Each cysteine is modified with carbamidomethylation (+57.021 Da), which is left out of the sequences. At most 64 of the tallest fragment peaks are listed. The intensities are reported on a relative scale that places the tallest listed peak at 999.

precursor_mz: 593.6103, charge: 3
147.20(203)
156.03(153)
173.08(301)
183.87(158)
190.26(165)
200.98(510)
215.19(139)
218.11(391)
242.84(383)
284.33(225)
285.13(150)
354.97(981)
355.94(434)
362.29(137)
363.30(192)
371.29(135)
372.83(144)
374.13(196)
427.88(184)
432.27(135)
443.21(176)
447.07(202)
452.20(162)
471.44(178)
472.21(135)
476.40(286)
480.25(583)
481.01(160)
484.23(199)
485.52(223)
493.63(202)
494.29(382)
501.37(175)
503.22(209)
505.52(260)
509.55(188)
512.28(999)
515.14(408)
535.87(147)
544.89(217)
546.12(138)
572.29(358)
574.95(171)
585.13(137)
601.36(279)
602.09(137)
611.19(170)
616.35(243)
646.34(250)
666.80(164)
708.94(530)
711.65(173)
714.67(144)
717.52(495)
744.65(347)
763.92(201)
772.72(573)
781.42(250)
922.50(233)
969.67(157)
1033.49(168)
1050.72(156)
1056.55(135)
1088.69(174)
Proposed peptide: GCQTMIEGPGHVPMHK
Match confidence: 99%
Mods: only the fixed ones; Calculated mass: 1777.8062 Da; Intensity explained: 31%; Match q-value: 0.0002; Order not shown by the fragments: P9-H11, P13-M14
Assigned peaks:
147.20(203) = y1
156.03(153) = none
173.08(301) = none
183.87(158) = none
190.26(165) = none
200.98(510) = none
215.19(139) = none
218.11(391) = b2
242.84(383) = none
284.33(225) = y2
285.13(150) = none
354.97(981) = none
355.94(434) = none
362.29(137) = none
363.30(192) = none
371.29(135) = none
372.83(144) = none
374.13(196) = none
427.88(184) = none
432.27(135) = none
443.21(176) = none
447.07(202) = b4
452.20(162) = y8²⁺
471.44(178) = none
472.21(135) = none
476.40(286) = none
480.25(583) = y9²⁺
481.01(160) = none
484.23(199) = none
485.52(223) = none
493.63(202) = none
494.29(382) = y4-H2O
501.37(175) = none
503.22(209) = none
505.52(260) = none
509.55(188) = none
512.28(999) = y4
515.14(408) = none
535.87(147) = none
544.89(217) = y10²⁺
546.12(138) = none
572.29(358) = none
574.95(171) = y15³⁺
585.13(137) = b11²⁺
601.36(279) = y11²⁺
602.09(137) = none
611.19(170) = y5
616.35(243) = none
646.34(250) = none
666.80(164) = y12²⁺
708.94(530) = none
711.65(173) = none
714.67(144) = none
717.52(495) = y13²⁺
744.65(347) = none
763.92(201) = none
772.72(573) = none
781.42(250) = y14²⁺
922.50(233) = none
969.67(157) = none
1033.49(168) = none
1050.72(156) = none
1056.55(135) = none
1088.69(174) = y10

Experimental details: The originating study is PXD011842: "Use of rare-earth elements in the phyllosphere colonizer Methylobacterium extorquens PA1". Sample species: Methylorubrum extorquens PA1. Proteolysis: trypsin. Fragmentation: HCD; instrument: Orbitrap Fusion. MS2 resolution: low (0.5 m/z tolerance).